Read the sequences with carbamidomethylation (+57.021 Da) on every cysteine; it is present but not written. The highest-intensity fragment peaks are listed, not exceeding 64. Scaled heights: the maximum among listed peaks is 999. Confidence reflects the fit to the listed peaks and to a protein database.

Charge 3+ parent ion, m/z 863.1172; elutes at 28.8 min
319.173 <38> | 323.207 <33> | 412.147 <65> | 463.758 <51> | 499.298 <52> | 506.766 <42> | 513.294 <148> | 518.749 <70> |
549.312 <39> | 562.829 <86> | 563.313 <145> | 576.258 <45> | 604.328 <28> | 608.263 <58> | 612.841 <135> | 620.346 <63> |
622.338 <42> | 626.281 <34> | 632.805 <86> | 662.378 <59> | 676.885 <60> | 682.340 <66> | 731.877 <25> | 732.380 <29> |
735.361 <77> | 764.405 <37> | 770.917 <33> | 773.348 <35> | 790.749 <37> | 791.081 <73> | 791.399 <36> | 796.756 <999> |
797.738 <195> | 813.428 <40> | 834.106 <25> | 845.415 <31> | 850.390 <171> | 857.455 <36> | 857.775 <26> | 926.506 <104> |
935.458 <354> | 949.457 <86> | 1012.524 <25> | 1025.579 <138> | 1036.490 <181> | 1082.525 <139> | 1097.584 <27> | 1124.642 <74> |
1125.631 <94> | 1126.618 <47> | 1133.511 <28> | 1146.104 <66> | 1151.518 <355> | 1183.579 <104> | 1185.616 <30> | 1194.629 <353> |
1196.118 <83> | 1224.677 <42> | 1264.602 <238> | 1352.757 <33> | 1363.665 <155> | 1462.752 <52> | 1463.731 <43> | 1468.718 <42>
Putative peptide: AQPPKQQSFLVVLDSVDDTSKER
Confidence: confident, 99%
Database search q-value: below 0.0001
Source protein: prolyl oligopeptidase (MXAN_3129, Q1D7P1)
Organism: Myxococcus xanthus
Observed mass: 2586.330 Da
Residues whose order the peaks leave open: A1-Q2, K5-F9, T19-R23
Explained peaks: int(PPK) at 323.207, b9^2 at 506.766, y9^2 at 518.749, b10^2 at 563.313, y10^2 at 576.258, b11-NH3^2 at 604.328, b11^2 at 612.841, y5 at 620.346, y11^2 at 632.805, b12^2 at 662.378, y12^2 at 682.340, y13^2 at 731.877, y13^2+i at 732.380, y6 at 735.361, y20^3 at 764.405, y21^3 at 796.756, y7 at 850.390, parent-NH3^3 at 857.455, y8 at 949.457, b9 at 1012.524, y9 at 1036.490, y19^2 at 1097.584, y10-H2O at 1133.511, y20^2 at 1146.104, y10 at 1151.518, y21-H2O^2 at 1185.616, y21^2 at 1194.629, b11 at 1224.677, y11 at 1264.602, y12 at 1363.665, y13 at 1462.752
Apparently also in the isolation window: EQGDLTFPTDGFVSGR (2+, m/z 863.41): y3 at 319.173, y9 at 935.458, y10 at 1082.525, y11 at 1183.579, y14 at 1468.718

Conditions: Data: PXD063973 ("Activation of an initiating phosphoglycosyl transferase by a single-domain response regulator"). The sample was obtained from Myxococcus xanthus DK 1622. Recorded for this sample: strain: DK1622 background; material: cells. The proteins were cleaved with trypsin. Setup: Orbitrap Exploris 480, HCD.